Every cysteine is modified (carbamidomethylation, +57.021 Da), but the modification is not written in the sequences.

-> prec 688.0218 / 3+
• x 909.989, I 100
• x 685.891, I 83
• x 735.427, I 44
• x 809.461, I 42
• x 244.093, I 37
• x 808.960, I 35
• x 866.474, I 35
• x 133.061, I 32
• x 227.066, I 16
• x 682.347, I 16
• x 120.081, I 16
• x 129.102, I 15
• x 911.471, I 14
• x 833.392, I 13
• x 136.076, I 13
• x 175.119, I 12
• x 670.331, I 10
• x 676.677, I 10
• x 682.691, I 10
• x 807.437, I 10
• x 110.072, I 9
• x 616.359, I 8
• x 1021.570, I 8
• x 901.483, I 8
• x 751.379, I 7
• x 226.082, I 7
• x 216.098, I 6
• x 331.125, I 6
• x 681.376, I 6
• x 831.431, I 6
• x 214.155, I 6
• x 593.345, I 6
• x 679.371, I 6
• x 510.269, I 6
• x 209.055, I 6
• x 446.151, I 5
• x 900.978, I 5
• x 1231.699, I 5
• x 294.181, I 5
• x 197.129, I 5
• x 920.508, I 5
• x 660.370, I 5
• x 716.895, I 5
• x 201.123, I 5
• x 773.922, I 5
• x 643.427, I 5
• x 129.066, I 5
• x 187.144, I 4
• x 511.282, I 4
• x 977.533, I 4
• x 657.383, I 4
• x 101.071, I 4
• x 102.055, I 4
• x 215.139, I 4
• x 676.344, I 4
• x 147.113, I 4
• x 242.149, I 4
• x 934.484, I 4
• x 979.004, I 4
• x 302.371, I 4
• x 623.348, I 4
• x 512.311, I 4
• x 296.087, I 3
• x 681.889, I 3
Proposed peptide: DQSDFVGQTVELGELRLR
Conf.: 90%
Modified residues: none
Formula: C88H144N26O31
Mass error: -2.7 ppm
Explained intensity: 62%
Bonds covered: 7 of 17
Protein match: Cyclin-G-associated kinase (GAK, O14976)
Residues: 24-41
Order not shown by the fragments: D1-Q2, Q8-L17
Fragment assignments:
y1: 175.119
y11^2+: 657.383
y12^2+: 685.891
y13^2+: 735.427
y14^2+: 808.960
y15^2+: 866.474
y16^2+: 909.989
b2: 244.093
b3: 331.125
b4: 446.151
y16-H2O^2+: 900.978
y16-NH3^2+: 901.483
b2-H2O: 226.082
b2-NH3: 227.066
a2: 216.098
prec-NH3^3+: 682.347
TV internal: 201.123
immonium Q: 101.071
immonium E: 102.055
immonium F: 120.081
y14^2+ isotope: 809.461

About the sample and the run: Species: Homo sapiens. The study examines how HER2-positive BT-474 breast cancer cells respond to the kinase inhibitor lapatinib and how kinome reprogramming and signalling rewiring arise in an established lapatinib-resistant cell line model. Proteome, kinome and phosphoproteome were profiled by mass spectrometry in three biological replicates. Recorded for this sample: material: cultured breast cancer cells; fraction: 01. Digestion of the proteins employed trypsin. Fragmentation type: HCD.